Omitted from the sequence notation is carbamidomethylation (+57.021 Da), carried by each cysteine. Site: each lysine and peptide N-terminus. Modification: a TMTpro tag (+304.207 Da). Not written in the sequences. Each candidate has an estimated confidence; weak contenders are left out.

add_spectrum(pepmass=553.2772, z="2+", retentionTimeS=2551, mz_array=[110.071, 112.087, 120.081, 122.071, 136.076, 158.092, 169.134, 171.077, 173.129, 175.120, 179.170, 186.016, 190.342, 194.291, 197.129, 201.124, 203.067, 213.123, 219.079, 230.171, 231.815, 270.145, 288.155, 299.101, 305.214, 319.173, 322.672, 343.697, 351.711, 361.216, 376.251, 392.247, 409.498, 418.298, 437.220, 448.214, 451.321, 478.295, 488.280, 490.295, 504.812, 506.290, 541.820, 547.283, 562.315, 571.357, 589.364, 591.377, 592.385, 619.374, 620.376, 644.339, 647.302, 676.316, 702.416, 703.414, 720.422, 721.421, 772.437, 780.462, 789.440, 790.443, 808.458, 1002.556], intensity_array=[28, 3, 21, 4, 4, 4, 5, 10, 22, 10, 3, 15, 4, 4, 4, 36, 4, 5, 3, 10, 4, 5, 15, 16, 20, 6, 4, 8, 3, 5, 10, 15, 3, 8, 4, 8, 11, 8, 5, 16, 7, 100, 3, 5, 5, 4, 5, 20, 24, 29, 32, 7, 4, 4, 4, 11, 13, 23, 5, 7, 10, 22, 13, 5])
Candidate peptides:
1. SNITSLS(ph): 0.95
PTMs: phosphorylation on S7
Monoisotopic mass: 1104.5389 Da
Mass error: +0.9 ppm
Matched intensity: 41%
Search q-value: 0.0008
Measured neutral mass: 1104.540 Da
Ions assigned:
186.016 → y1
201.124 → y2-H3PO4
288.155 → y3-H3PO4
299.101 → y2
305.214 → intact tag
392.247 → b1
478.295 → a2
488.280 → b2-H2O
506.290 → b2
591.377 → a3
619.374 → b3
702.416 → b4-H2O
720.422 → b4
789.440 → b5-H2O

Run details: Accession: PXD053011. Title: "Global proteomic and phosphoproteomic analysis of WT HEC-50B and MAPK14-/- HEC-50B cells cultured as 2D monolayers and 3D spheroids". Species of origin: Homo sapiens. Sample details: strain: HEC-50B; material: cells; time: 12 days culture; extract: phosphopeptides (Fe-NTA enrichment); mixed conditions: wild type and MAPK14 knockout, 2D monolayer and 3D spheroid; fraction: 3. Cleavage enzyme: trypsin. MS2 spectra: HCD, acquired on Orbitrap Exploris 480.